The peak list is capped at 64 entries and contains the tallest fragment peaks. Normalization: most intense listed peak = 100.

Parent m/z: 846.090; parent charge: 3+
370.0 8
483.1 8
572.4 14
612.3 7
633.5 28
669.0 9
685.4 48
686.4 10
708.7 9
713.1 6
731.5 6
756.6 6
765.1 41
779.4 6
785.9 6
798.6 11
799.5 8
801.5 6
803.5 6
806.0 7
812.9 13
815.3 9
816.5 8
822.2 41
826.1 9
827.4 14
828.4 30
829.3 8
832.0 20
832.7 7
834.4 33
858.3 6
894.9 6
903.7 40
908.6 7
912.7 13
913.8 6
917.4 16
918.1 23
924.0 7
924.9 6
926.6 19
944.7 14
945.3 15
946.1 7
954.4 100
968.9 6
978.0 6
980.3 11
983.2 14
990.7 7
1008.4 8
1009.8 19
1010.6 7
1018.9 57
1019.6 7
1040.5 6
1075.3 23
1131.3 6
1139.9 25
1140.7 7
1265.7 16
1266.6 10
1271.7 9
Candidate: EEELETYNPKDEFNILNPLTK
How sure: confident
Modifications: none
Theoretical neutral mass: 2535.2381 Da
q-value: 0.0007
From protein: Putative P216 surface protein (MHJ_0493, Q4A9J2)
Protein positions: 1274-1294
Organism: Mesomycoplasma hyopneumoniae
Measured neutral mass: 2535.248 Da
Stretches of unproven order: P9-F13, N17-K21
Fragment assignments:
572.4 → y5
612.3 → b5-H2O
685.4 → y6
686.4 → y6 isotope
731.5 → b6
765.1 → y13^2+
798.6 → y7
812.9 → b13^2+
822.2 → y14^2+
903.7 → y15^2+
912.7 → y8
913.8 → y8 isotope
926.6 → b15^2+
954.4 → y16^2+
983.2 → b16^2+
1008.4 → b8
1009.8 → y17-H2O^2+
1018.9 → y17^2+
1075.3 → y18^2+
1139.9 → y19^2+

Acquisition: The study's record names Mesomycoplasma hyopneumoniae J and Mesomycoplasma hyopneumoniae 7448. The sample: strain: 7448; treatment: control (no stress). The digesting enzyme was trypsin. Fragmentation by CID; spectra measured on LTQ Orbitrap Elite. Fragments were measured at unit resolution, so match them within 0.5 m/z.